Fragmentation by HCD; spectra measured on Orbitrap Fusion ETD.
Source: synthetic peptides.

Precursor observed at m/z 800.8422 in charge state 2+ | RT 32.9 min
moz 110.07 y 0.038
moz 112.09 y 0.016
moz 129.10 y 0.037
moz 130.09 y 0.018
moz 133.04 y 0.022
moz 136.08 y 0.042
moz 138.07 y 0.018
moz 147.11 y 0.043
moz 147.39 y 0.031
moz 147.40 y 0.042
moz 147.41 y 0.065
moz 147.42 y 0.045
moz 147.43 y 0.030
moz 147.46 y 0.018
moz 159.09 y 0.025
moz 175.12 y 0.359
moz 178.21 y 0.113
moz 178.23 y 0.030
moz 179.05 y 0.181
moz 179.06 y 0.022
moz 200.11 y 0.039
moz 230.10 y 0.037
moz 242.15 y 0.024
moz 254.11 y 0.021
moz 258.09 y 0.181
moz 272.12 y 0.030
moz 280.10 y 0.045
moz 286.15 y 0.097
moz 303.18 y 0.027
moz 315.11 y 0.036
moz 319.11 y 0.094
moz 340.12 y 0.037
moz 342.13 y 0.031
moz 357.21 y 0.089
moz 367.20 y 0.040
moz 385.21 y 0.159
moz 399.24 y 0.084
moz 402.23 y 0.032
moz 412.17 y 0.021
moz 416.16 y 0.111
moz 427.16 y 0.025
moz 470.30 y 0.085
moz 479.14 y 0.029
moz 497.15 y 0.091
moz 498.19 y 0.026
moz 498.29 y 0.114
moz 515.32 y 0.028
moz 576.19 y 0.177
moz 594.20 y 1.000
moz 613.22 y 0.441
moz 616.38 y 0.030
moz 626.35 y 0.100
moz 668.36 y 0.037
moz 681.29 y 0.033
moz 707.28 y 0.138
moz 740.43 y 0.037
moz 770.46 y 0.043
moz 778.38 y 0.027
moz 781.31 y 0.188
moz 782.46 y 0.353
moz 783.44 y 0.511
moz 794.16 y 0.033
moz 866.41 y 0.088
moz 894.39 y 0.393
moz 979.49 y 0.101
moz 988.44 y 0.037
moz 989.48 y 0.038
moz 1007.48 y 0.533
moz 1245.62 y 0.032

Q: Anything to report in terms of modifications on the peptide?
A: Yes, the peptide is modified: carbamidomethylation on C12 and carbamidomethylation on C15.

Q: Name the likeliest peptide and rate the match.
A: DSHSGEPALLPC[+57.0215]GTC[+57.0215] (prob. 0.99)

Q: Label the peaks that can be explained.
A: [(110.07, "immonium H"), (133.04, "immonium C(cam)"), (179.05, "y1"), (230.10, "internal PC[+57.0215]-CO"), (258.09, "internal PC[+57.0215]"), (280.10, "y2"), (315.11, "internal PC[+57.0215]G"), (319.11, "y3-H2O"), (340.12, "b3"), (416.16, "internal PC[+57.0215]GT"), (427.16, "b4"), (479.14, "y4-H2O"), (497.15, "y4"), (576.19, "y5-H2O"), (594.20, "y5"), (613.22, "b6"), (707.28, "y6"), (781.31, "b8"), (866.41, "a9"), (894.39, "b9"), (979.49, "a10"), (1007.48, "b10")]

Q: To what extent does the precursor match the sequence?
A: The calculated m/z equals 800.8401; accordingly, the error equals +2.6 ppm.

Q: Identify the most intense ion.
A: Ion y5 is the peak at m/z 594.20: the last 5 residues (PCGTC), charge 1+.